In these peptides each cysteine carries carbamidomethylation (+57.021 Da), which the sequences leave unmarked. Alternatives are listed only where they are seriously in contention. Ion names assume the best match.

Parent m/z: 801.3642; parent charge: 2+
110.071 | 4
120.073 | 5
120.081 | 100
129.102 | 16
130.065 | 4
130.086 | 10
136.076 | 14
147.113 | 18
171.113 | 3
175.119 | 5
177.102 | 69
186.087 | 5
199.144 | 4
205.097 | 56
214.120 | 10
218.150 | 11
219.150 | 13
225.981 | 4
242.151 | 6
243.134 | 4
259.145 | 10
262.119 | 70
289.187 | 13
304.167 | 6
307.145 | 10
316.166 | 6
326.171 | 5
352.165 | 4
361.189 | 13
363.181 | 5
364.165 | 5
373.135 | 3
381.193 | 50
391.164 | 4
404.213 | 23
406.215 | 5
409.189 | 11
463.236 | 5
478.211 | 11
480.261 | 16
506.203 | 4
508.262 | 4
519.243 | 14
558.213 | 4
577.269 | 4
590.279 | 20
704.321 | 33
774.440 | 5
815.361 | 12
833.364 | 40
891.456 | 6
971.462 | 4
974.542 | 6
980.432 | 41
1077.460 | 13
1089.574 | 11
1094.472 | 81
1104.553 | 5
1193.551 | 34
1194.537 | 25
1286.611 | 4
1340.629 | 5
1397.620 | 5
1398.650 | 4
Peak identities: {"120.081": "imm F", "129.102": "y(1)-H2O", "130.086": "y(1)-NH3", "147.113": "y(1)", "177.102": "a(2)", "186.087": "internal NA", "205.097": "b(2)", "214.120": "internal VN", "218.150": "y(2)", "262.119": "b(3)", "289.187": "y(3)", "304.167": "internal GFV", "352.165": "internal FGF", "361.189": "internal FVN", "373.135": "internal ADDA", "381.193": "a(4)", "391.164": "internal NFE", "404.213": "y(4)", "409.189": "b(4)", "480.261": "a(5)", "508.262": "b(5)", "519.243": "y(5)", "590.279": "y(6)", "704.321": "y(7)", "815.361": "y(8)-H2O", "833.364": "y(8)", "980.432": "y(9)", "1077.460": "y(10)-NH3", "1094.472": "y(10)", "1193.551": "y(11)", "1340.629": "y(12)", "1397.620": "y(13)"}
Candidate: GFGFVNFENADDAAK
P(correct): 99%
Molecular formula: C72H100N18O24
From protein: Polyadenylate-binding protein (LOC101261596, A0A3Q7JBV0)
Taxon: Solanum lycopersicum
Residues whose order the peaks leave open: G1-F2

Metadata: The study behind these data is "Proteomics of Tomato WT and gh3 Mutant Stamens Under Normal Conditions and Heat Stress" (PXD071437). Source species: Solanum lycopersicum. Stamens ground, lysed in SDT buffer, FASP tryptic digestion, nano-UPLC coupled to Q Exactive Plus orbitrap mass spectrometer. The sample: strain: Micro-Tom; material: stamens from 10 mm floral buds. Protease used: trypsin.